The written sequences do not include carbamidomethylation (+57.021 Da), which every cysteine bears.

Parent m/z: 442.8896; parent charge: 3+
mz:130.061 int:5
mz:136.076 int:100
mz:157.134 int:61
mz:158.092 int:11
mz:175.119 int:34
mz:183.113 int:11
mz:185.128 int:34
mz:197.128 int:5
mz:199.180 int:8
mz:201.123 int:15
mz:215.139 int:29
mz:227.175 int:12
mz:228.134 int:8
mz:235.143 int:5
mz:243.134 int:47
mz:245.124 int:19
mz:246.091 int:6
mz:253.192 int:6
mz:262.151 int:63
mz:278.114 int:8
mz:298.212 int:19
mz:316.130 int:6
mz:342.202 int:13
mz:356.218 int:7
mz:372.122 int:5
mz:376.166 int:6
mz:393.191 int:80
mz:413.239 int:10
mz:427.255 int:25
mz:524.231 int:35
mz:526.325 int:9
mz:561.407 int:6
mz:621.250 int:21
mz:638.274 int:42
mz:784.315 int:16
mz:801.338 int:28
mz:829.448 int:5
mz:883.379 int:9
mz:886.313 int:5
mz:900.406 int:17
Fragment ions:
* 175.119 = y1
* 262.151 = y2
* 393.191 = y3
* 524.231 = y4
* 638.274 = y5
* 801.338 = y6
* 900.406 = y7
* 185.128 = b2
* 298.212 = b3
* 427.255 = b4
* 526.325 = b5
* 158.092 = y1-NH3
* 245.124 = y2-NH3
* 376.166 = y3-NH3
* 621.250 = y5-NH3
* 784.315 = y6-NH3
* 883.379 = y7-NH3
* 157.134 = a2
* 199.180 = internal LL-CO
* 215.139 = internal LE-CO
* 227.175 = internal LL
* 243.134 = internal LE
* 246.091 = internal NM
* 278.114 = internal YN
* 342.202 = internal LEV
* 356.218 = internal LLE
* 136.076 = imm(Y)
Sequence: ALLEVYNMMSR (confidence 0.99)
Mods: none
Theoretical neutral mass: 1325.6472 Da
Matched intensity: 89%
Cleavages seen: 9 of 10
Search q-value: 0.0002
Stretches of unproven order: A1-L2

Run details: Digestion of the proteins employed trypsin. Instrument | Q Exactive.